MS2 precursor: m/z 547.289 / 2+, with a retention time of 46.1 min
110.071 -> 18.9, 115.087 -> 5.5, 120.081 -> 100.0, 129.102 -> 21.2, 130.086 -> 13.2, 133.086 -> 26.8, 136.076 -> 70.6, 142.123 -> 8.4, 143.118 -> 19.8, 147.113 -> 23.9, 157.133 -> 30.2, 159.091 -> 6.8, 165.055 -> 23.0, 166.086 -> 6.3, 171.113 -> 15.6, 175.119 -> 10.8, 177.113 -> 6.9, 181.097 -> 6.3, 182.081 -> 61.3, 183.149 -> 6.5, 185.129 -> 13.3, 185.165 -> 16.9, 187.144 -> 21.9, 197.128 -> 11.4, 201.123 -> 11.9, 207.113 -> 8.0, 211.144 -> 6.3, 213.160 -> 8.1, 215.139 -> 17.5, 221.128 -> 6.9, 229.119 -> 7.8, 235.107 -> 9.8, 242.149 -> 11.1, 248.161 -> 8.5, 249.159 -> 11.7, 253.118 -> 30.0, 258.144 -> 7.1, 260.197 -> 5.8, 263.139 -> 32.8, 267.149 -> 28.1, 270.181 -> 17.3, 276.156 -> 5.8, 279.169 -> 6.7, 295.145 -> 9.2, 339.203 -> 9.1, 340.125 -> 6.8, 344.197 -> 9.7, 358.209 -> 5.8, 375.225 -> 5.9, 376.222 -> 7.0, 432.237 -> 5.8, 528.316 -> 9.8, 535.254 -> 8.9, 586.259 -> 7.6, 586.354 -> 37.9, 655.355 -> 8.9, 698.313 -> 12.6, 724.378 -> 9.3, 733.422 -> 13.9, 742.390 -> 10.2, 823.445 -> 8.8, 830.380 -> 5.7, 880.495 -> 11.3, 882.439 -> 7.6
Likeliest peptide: FSLHGLSVAY [secure]
Calculated monoisotopic mass: 1092.5604 Da
Explained intensity: 34%
Neutral mass: 1092.563 Da
Specificity: one end was not made by the enzyme
Residues the ladder does not order: F1-S2, L3-L6
Fragment ions: 110.071: imm. H, 120.081: imm. F, 136.076: imm. Y, 182.081: y1, 207.113: a2, 235.107: b2, 253.118: y2, 258.144: internal-GLS, 655.355: b6, 724.378: b7-H2O, 742.390: b7, 823.445: b8-H2O

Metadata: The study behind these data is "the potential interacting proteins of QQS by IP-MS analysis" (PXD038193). organism=Arabidopsis thaliana. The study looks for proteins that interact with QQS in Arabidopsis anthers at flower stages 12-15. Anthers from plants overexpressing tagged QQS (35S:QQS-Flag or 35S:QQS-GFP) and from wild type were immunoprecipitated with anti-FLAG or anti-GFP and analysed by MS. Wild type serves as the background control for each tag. Experimental condition: material: anthers; time: flower stage 12-15; genotype: QQS overexpression (35S:QQS-Flag); extract: anti-FLAG immunoprecipitation. The digest was prepared with trypsin. Spectra from LTQ, fragmentation method HCD.